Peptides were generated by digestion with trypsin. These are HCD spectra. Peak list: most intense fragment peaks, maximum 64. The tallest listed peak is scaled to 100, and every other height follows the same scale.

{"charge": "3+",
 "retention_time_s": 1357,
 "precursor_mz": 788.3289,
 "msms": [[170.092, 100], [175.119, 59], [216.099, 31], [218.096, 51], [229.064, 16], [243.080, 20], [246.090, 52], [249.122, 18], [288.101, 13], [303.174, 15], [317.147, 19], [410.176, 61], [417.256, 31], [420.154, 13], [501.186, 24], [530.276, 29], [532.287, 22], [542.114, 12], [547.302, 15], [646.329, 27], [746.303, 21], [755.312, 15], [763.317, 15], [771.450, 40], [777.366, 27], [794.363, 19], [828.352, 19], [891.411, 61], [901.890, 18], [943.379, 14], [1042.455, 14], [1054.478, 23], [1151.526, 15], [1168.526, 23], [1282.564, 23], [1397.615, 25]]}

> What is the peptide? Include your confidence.
NMTNTFEQDNNYNMNDNKR
Assignment confidence: 0.99
Other candidates: nothing close

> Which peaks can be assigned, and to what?
mz,ion
891.411,y7
175.119,y1
246.090,b2
218.096,a2
417.256,y3
216.099,internal TN
646.329,y5
777.366,y6
1168.526,y9
1282.564,y10
1054.478,y8
532.287,y4
317.147,internal TNT
249.122,internal TF
229.064,b2-17
763.317,y12(2+)
943.379,y15-17(2+)

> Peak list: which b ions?
b2.

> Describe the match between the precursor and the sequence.
The m/z calculates to 788.3307, so the error is -2.3 ppm.